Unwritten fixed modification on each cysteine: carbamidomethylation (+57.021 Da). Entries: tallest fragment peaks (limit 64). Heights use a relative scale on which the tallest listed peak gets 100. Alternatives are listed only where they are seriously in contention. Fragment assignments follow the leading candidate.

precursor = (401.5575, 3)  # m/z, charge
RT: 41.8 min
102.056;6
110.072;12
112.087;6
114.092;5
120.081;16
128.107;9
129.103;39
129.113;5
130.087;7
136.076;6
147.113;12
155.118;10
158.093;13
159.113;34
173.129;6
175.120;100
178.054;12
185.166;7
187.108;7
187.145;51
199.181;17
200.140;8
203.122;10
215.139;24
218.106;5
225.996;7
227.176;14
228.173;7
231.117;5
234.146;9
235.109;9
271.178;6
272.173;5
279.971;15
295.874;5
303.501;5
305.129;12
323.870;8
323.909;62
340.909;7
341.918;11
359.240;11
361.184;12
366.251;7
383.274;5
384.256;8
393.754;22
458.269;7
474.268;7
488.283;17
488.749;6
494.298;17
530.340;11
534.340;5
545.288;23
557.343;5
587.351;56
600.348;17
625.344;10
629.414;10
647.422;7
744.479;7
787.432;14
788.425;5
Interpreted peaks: 175.120: y1 +R, 600.348: y5, 488.749: y8++ +DFN, 545.288: y9++ +L, 227.176: b2 +IL, 158.093: y1-NH3, 199.181: a2, 102.056: imm(E), 112.087: imm(R-NH3), 120.081: imm(F), 129.113: imm(R)
Plausible peptides:
  ILDFNPAEKR (90%)
Formula: C54H87N15O16
Calculated mass: 1201.6455 Da
Precursor error: +4.3 ppm
Explained intensity: 25%
Bond coverage: 4 of 9
Stretches of unproven order: D3-N5, P6-K9

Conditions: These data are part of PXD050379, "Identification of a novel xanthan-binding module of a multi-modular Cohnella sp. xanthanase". Biological source: Cohnella sp. Sample conditions: strain: 56 VKM B-36720; genome: JAZDQE000000000; material: culture supernatant (secretome); extract: in-gel tryptic digest. The sample was digested using trypsin. Fragmentation: HCD; instrument: Q Exactive HF.